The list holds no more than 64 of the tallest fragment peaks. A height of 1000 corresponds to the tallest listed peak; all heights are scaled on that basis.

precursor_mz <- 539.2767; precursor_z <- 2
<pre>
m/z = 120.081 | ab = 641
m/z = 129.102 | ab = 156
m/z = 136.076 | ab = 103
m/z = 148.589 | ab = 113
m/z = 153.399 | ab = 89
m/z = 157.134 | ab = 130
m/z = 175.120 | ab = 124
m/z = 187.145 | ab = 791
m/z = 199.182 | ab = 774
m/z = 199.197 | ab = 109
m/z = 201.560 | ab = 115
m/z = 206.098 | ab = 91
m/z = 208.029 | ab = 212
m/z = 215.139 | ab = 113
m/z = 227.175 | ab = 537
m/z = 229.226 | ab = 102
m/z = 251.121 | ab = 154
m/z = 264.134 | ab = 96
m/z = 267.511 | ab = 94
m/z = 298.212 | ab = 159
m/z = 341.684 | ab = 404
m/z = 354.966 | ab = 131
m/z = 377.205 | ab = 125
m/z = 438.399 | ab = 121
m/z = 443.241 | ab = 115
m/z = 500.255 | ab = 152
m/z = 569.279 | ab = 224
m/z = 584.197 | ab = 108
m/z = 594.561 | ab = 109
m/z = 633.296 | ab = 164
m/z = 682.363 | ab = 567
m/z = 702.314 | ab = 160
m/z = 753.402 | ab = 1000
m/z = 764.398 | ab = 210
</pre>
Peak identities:
y1 175.120
y5 443.241
y6 500.255
b2 227.175
b3 298.212
y7-H3PO4 569.279
y8-H3PO4 682.363
y8-H3PO4²⁺ 341.684
y9-H3PO4 753.402
y9-H3PO4²⁺ 377.205
a2 199.182
Candidates:
- LLALS(ph)GPGGGR | confident, 99%
Molecular formula: C43H77N14O16P
Precursor mass error: +0.8 ppm
Bond coverage: 5 of 10
Protein's organism: Homo sapiens
Observed mass: 1076.539 Da
Order not fixed by the main ion series: L4-S5, P7-G10

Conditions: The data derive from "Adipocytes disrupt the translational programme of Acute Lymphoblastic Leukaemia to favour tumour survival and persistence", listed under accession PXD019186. Organism of origin: Homo sapiens. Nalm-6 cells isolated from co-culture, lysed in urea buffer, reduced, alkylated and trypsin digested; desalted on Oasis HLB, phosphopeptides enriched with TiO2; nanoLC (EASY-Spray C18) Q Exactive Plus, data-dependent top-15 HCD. The proteins had been digested by trypsin. Fragmentation was done with HCD.